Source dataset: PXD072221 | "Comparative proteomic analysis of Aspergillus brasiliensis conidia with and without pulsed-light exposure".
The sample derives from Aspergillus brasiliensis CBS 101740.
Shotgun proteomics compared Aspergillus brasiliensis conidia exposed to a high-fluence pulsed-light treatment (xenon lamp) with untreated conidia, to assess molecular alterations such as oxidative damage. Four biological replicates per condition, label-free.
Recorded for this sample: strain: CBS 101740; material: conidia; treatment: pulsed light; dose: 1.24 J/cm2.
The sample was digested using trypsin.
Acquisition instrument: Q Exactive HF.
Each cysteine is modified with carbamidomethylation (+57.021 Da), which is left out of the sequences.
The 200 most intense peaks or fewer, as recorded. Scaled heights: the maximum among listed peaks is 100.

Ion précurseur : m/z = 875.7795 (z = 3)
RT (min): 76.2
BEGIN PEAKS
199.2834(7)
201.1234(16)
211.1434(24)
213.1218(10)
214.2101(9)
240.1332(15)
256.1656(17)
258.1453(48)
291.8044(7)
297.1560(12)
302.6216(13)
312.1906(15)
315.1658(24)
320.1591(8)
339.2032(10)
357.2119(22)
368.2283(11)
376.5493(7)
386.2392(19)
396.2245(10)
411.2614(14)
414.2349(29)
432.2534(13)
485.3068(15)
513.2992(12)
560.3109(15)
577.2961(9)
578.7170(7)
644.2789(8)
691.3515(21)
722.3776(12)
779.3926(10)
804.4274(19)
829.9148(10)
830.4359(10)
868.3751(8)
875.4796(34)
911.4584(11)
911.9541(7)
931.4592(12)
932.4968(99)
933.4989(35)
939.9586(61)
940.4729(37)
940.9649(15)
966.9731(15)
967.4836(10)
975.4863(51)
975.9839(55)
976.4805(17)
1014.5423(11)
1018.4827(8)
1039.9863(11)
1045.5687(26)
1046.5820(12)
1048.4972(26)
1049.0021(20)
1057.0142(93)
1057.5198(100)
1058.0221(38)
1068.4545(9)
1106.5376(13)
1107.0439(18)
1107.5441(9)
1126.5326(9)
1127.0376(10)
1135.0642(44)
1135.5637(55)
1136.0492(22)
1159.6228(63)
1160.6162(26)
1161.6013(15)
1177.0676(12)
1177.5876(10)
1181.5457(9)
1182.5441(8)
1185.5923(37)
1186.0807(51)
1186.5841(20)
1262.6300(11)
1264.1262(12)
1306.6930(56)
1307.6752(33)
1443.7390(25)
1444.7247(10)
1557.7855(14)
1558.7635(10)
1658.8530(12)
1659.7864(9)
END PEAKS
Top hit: VGVTGVYAGYTNHFNIGALMQTGVR
How sure: secure
Elemental formula: C117H181N33O34S; Error: -0.1 ppm; Share of listed intensity explained: 72%; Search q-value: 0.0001; Taxon: Aspergillus brasiliensis; Stretches of unproven order: V1-V3, G17-A18, T22-R25
Peak labels:
- 432.2534: y4
- 560.3109: y5
- 691.3515: y6
- 932.4968: y9
- 1045.5687: y10
- 1159.6228: y11
- 1306.6930: y12
- 1443.7390: y13
- 722.3776: y13++
- 1557.7855: y14
- 779.3926: y14++
- 1658.8530: y15
- 829.9148: y15++
- 939.9586: y17++
- 975.4863: y18++
- 1057.0142: y19++
- 1106.5376: y20++
- 1135.0642: y21++
- 1185.5923: y22++
- 256.1656: b3
- 357.2119: b4
- 414.2349: b5
- 513.2992: b6
- 804.4274: b9
- 911.4584: b18++
- 931.4592: y17-NH3++
- 966.9731: y18-NH3++
- 1048.4972: y19-NH3++
- 1126.5326: y21-NH3++
- 1177.0676: y22-NH3++
- 339.2032: b4-H2O
- 396.2245: b5-H2O
- 386.2392: a5
- 485.3068: a6
- 201.1234: int. VT
- 240.1332: int. GVT-H2O
- 258.1453: int. GVT
- 315.1658: int. GVTG
- 320.1591: int. GVY
- 911.9541: b18++ iso1
- 933.4989: y9 iso1
- 975.9839: y18++ iso1
- 976.4805: y18++ iso2
- 1049.0021: y19-NH3++ iso1
- 1057.5198: y19++ iso1
- 1058.0221: y19++ iso2
- 1107.0439: y20++ iso1
- 1107.5441: y20++ iso2
- 1127.0376: y21-NH3++ iso1
- 1135.5637: y21++ iso1
- 1160.6162: y11 iso1